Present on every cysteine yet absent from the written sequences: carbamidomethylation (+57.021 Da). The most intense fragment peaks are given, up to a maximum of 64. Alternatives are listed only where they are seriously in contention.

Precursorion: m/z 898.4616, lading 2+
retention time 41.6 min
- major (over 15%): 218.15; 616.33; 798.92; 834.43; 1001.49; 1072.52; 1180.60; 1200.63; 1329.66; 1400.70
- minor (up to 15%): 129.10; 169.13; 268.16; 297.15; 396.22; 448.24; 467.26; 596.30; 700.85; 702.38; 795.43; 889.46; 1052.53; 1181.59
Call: GAAPVAEKAEQQPATEAK
Posterior probability: 99%
Bonds covered: 12 of 17
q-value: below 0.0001
Protein match: Ribonuclease R (rnr, Q88DE6)
Location: 760-777
Organism: Pseudomonas putida
Residues whose order the peaks leave open: G1-A2, E10-Q11, P13-A14, T15-E16, A17-K18
Ions assigned: y1-H2O+ 129.10; y2+ 218.15; internal-APV 268.16; b4+ 297.15; b5+ 396.22; y4+ 448.24; b6+ 467.26; b7+ 596.30; y6+ 616.33; y13++ 700.85; b9+ 795.43; y15++ 798.92; y16++ 834.43; p-H2O++ 889.46; y9+ 1001.49; b11+ 1052.53; y10+ 1072.52; b12+ 1180.60; y11+ 1200.63; y12+ 1329.66; y13+ 1400.70

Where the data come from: Biological source: Pseudomonas putida KT2440. Experimental condition: strain: PaW85 (KT2440 isogenic); material: whole cells; genotype: rluA deletion; medium: M9 glucose + casamino acids; time: mid-log phase. Enzymatic digestion was performed using trypsin. Mass spectrometer used: LTQ Orbitrap XL.